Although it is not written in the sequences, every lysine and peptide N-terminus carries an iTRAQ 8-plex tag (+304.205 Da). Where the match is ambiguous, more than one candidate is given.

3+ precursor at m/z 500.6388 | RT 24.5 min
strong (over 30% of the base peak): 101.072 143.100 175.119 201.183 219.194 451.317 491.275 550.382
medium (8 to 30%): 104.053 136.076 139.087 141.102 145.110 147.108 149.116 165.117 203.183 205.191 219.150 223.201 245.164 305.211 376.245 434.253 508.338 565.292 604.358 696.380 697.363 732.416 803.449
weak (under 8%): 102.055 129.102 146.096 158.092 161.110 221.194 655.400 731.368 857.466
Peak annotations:
- 451.32: y1
- 550.38: y2
- 376.25: b1
- 491.28: b2
- 604.36: b3
- 732.42: b4
- 803.45: b5
- 101.07: imm Q
- 305.21: tag ion
Candidate sequences:
1) ADIQAFVK, very strong, 99%
PTMs: only the fixed ones
Formula: C55[13C]14H114N16[15N]2O18
Theoretical neutral mass: 1498.8969 Da
Mass error: -1.5 ppm
Share of listed intensity explained: 38%
Bond coverage: 7 of 7
From protein: TBC1 domain family member 24 (A0A3Q1FGR4)
Location: 275-282
Order not fixed by the main ion series: none

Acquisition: The biological material was derived from Acanthochromis polyacanthus. Sample conditions: material: whole brain; time: juvenile, 5 weeks old; extract: protein, tryptic peptides, SCX fractionated; mixed channels: control and elevated CO2 (short-term, long-term, inter-generational) for sensitive and tolerant parental phenotypes. Enzyme used for proteolysis: trypsin. Run on Q Exactive HF.